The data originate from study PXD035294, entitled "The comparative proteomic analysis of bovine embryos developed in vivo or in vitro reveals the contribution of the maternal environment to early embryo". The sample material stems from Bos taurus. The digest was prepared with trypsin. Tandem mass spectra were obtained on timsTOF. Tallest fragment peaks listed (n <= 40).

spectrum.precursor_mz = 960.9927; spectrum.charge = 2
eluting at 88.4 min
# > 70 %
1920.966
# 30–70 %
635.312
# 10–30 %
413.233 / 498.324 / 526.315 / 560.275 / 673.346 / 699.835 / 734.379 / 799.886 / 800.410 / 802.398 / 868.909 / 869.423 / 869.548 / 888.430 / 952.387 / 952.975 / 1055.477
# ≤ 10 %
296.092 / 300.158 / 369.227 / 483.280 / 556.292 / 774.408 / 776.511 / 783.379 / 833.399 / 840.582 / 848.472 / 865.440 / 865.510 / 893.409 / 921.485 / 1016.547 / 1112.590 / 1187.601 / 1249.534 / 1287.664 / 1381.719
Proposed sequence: ALDLLM[Oxidation]ESNAIVQSMAAK (prob. 90%)
Mods: oxidation on M6 | Elemental formula: C81H141N21O28S2 | Theoretical neutral mass: 1919.9696 Da | Share of listed intensity explained: 43% | Bonds covered: 8 of 17 | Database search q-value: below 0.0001 | Neutral mass: 1919.971 Da | Order not fixed by the main ion series: A1-L2, S8-I11, Q13-K18
What each peak is:
635.312: y6
734.379: y7
868.909: y16^2
300.158: b3
413.233: b4
526.315: b5
673.346: b6
802.398: b7
1187.601: b11
498.324: a5
1920.966: prec